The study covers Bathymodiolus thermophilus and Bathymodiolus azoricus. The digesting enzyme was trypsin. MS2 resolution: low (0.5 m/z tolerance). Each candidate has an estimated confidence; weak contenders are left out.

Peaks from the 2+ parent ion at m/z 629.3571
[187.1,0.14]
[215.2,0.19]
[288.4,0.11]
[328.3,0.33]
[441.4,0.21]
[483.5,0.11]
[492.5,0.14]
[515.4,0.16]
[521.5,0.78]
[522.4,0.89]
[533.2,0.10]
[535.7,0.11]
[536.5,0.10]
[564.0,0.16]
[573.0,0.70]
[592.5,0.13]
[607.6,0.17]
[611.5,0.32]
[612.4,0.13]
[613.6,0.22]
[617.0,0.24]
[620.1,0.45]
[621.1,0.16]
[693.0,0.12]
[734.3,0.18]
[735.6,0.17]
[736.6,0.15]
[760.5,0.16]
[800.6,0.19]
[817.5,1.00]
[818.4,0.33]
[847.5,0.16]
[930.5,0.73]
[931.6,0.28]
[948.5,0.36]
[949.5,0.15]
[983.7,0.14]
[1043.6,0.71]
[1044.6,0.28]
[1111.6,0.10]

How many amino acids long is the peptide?
12 residues.

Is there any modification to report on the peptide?
Modifications to report: none.

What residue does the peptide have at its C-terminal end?
Lysine [K].

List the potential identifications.
TIIIGNIEEGAK
Conf.: high
Also possible: none

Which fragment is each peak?
187.1 [a_2], 215.2 [b_2], 328.3 [b_3], 441.4 [b_4], 522.4 [y_10++], 533.2 [y_5], 612.4 [b_6], 620.1 [prec-H2O++], 760.5 [y_7], 817.5 [y_8], 818.4 [y_8 13C], 930.5 [y_9], 931.6 [y_9 13C], 983.7 [b_9], 1043.6 [y_10], 1044.6 [y_10 13C], 1111.6 [b_11]

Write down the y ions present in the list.
y5, y7, y8, y9 and y10.

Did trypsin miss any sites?
It has none.